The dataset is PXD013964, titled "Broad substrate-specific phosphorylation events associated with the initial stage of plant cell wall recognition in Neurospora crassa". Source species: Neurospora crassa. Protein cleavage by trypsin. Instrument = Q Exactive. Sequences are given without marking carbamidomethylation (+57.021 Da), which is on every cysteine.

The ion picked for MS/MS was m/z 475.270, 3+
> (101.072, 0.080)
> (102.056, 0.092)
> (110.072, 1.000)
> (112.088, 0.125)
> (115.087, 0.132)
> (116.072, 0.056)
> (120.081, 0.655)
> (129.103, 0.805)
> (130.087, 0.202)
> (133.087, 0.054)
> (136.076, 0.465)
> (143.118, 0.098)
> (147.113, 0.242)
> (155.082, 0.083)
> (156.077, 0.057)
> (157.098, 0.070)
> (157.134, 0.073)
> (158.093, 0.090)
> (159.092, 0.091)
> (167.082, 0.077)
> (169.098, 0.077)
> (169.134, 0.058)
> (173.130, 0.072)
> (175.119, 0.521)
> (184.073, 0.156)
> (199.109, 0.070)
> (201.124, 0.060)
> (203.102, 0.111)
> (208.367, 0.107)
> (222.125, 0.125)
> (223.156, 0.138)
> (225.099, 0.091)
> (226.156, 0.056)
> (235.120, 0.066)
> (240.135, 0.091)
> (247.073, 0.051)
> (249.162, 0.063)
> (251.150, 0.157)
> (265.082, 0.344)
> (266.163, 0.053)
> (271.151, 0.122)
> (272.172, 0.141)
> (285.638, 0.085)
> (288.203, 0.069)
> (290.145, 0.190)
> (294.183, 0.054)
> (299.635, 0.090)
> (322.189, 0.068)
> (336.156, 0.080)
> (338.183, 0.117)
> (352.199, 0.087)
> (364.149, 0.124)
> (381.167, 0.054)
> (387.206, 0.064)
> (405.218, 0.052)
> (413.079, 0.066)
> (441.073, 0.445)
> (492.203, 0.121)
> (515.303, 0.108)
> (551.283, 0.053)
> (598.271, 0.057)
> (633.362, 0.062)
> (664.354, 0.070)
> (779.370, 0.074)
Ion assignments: 147.113 is y1; 633.362 is y6; 251.150 is b2; 352.199 is b3; 129.103 is y1-H2O; 130.087 is y1-NH3; 201.124 is y2-NH3; 223.156 is a2; 110.072 is Imm-H
Call: HLTPGTALSNITAK 90%
Mods: none
Formula: C62H106N18O20
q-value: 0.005
Protein match: 3-ketoacyl-CoA thiolase (NCU09646, Q7S277)
Precursor neutral mass: 1422.788 Da
Residues whose order the peaks leave open: H1-L2, P4-L8, S9-A13